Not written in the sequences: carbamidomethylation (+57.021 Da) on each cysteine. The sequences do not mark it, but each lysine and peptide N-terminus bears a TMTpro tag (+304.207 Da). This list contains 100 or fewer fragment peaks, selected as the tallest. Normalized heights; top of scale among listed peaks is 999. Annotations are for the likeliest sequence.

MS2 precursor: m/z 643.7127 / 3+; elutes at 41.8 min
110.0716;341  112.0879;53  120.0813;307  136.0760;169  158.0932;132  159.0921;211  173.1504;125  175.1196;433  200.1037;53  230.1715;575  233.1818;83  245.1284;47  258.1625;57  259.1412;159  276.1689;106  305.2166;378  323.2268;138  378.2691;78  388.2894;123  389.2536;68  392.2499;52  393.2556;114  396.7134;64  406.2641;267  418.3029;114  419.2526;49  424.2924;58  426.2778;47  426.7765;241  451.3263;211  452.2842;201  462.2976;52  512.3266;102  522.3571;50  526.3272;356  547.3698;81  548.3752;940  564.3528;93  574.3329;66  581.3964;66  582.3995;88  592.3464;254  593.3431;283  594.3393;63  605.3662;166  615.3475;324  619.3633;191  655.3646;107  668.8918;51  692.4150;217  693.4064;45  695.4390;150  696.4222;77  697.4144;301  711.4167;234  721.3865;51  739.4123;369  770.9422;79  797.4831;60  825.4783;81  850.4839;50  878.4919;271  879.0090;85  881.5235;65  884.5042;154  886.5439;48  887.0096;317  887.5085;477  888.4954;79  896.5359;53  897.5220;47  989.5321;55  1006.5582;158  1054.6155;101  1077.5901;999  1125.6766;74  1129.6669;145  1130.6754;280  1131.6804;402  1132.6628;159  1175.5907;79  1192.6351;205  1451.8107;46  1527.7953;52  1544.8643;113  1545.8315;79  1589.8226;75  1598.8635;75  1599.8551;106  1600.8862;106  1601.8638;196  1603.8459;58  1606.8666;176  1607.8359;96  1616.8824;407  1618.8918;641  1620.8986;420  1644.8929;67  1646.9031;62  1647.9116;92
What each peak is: y1 175.1196, y2 276.1689, y3 389.2536, y5 593.3431, y6 692.4150, y7 878.4919, y8 1006.5582, y9 1077.5901, y10 1192.6351, b2++ 426.7765, b3++ 462.2976, b4++ 526.3272, b5++ 619.3633, b6++ 668.8918, b7++ 697.4144, b8++ 770.9422, y1-NH3 158.0932, y2-H2O 258.1625, y2-NH3 259.1412, y8-NH3 989.5321, y10-NH3 1175.5907, R-NH3 immonium 112.0879, F immonium 120.0813, W immonium 159.0921, tag ion 305.2166
Peptide call: KDAQWVGFITR (prob. 99%)
Chemical formula: C77[13C]14H143N19[15N]4O22; Monoisotopic mass: 1928.1129 Da; Protein's organism: Mus musculus; Measured neutral mass: 1928.116 Da; Residues whose order the peaks leave open: none

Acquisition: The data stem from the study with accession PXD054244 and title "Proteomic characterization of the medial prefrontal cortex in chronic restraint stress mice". The sample analysed here came from Mus musculus. Conditions of this sample: material: medial prefrontal cortex. Proteolytic enzyme: trypsin. Recorded on Orbitrap Fusion Lumos.